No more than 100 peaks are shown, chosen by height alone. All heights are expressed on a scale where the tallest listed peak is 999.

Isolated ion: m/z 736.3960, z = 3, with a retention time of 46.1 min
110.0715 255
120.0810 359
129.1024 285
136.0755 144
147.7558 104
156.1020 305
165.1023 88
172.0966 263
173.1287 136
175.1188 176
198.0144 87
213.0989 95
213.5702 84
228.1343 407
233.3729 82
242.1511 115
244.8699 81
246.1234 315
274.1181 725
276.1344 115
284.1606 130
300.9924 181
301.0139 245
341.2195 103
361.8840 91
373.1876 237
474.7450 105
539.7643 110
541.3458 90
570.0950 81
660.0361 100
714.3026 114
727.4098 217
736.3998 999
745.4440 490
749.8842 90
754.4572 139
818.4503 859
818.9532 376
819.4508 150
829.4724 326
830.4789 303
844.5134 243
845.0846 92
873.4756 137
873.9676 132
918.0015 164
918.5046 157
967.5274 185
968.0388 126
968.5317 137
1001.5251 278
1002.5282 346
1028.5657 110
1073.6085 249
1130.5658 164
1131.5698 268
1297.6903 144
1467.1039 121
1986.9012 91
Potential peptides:
- SWVAQPAAVSHGYVAAAAPVVR, 90%
Formula: C101H155N29O27 | Theoretical neutral mass: 2206.1647 Da | Error: +0.7 ppm | Explained intensity: 44% | Protein match: Uncharacterized protein LOC113217433 (LOC113217433, A0A6J1TK41)
Peak assignments:
ion	m/z
y1	175.1188
y5	541.3458
y8	754.4572
y11	1073.6085
y13	1297.6903
y17^2	818.4503
y19^2	918.0015
y20^2	967.5274
b2	274.1181
b3	373.1876
y18-H2O^2	873.4756
a2	246.1234
parent^3	736.3998
int(AAV)	242.1511
immonium H	110.0715
immonium Y	136.0755
y17^2 iso1	818.9532
y17^2 iso2	819.4508
y19^2 iso1	918.5046

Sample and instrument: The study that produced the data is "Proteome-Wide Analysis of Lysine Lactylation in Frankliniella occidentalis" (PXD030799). Sample source (organism): Frankliniella sp. BIOUG14947-G11. Conditions of this sample: material: whole insect; extract: anti-lactyllysine immunoaffinity enrichment. The proteins were cleaved with trypsin. Instrument and fragmentation method: Q Exactive HF, HCD.